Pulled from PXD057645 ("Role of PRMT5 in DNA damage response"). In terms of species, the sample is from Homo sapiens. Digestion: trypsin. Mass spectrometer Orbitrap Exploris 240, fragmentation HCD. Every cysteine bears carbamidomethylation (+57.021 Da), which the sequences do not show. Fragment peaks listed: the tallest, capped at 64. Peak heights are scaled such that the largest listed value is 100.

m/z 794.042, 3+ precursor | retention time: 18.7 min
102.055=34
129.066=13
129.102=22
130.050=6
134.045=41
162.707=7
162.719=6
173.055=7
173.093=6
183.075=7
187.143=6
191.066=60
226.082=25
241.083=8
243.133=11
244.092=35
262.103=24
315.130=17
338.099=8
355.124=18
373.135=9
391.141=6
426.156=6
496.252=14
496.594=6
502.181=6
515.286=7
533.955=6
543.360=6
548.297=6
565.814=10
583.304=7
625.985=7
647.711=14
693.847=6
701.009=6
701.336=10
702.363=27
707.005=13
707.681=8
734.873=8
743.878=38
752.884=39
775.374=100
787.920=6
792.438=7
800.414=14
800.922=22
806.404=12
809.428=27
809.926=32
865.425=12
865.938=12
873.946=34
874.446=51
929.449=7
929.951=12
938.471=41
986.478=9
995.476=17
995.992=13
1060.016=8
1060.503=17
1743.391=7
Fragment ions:
134.045 → y1 +D
191.066 → y2 +G
262.103 → y3 +A
391.141 → y4 +E
129.102 → b2²⁺ +KK
543.360 → b5 +ASK
515.286 → b10²⁺
565.814 → b11²⁺ +T
702.363 → b14²⁺ +SGE
752.884 → b15²⁺ +T
809.428 → b16²⁺ +L
873.946 → b17²⁺ +E
938.471 → b18²⁺ +E
995.476 → b19²⁺ +N
1060.016 → b20²⁺ +E
173.055 → y2-H2O
244.092 → y3-H2O
373.135 → y4-H2O
693.847 → b14-NH3²⁺
743.878 → b15-H2O²⁺
800.414 → b16-H2O²⁺
800.922 → b16-NH3²⁺
865.425 → b17-NH3²⁺
929.449 → b18-H2O²⁺
929.951 → b18-NH3²⁺
986.478 → b19-H2O²⁺
129.066 → int. AG
173.093 → int. TA
243.133 → int. LE
315.130 → int. AEN
502.181 → int. EENE
102.055 → immonium E
809.926 → b16²⁺ isotope
874.446 → b17²⁺ isotope
Assignment: KKASKTAENATSGETLEENEAGD
Assignment confidence: secure
Alternative assignments: none in contention
Modifications: none; Calculated mass: 2379.1038 Da; From protein: Proliferation-associated protein 2G4 (PA2G4, Q9UQ80); Residues: 372-394; Taxon: Homo sapiens; Observed mass: 2379.104 Da